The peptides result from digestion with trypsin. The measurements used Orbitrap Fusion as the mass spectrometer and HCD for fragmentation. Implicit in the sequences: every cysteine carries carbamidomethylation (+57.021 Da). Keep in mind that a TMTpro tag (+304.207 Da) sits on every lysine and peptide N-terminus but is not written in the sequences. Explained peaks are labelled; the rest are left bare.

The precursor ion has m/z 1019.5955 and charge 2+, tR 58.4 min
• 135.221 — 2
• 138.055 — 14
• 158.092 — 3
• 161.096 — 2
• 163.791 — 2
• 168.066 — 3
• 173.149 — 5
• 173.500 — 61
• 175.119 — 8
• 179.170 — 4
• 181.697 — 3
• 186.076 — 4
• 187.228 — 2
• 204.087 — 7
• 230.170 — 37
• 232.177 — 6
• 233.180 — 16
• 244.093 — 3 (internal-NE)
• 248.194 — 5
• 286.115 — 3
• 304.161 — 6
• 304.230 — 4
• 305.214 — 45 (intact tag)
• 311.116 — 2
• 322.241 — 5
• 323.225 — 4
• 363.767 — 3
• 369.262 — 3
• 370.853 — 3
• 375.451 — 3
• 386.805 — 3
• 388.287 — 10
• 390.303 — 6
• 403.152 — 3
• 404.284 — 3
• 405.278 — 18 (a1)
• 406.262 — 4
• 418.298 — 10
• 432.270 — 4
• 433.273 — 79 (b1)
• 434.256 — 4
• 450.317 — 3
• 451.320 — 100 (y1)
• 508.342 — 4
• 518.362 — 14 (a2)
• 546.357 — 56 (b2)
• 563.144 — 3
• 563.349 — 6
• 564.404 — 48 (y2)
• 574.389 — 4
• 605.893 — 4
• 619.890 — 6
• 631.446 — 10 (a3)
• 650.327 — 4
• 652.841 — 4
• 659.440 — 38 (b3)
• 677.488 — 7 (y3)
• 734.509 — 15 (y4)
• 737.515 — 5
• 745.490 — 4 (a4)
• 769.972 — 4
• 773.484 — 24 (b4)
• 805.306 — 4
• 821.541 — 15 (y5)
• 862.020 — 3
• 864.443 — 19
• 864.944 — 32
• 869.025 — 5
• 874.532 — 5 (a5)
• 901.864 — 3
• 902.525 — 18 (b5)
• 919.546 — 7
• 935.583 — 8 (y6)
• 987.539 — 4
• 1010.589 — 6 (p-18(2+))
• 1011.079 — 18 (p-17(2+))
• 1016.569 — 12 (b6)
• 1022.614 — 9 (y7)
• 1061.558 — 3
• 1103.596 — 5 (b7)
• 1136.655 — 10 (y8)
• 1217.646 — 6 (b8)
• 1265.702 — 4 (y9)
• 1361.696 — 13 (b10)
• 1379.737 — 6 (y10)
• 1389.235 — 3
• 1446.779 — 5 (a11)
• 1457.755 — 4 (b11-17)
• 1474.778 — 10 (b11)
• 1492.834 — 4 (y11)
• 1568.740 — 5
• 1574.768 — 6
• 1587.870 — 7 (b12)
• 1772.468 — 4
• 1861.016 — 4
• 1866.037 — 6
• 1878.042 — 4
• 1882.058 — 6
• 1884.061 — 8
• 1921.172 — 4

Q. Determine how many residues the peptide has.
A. Peptide length = 13 residues.

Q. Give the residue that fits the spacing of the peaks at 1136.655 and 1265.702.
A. The peaks are 129.047 apart, matching glutamate (E) with residue mass 129.043.

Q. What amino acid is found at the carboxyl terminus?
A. Lysine, symbol K.

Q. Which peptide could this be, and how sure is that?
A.
- QLLNENSNSGIIK (confidence 0.99)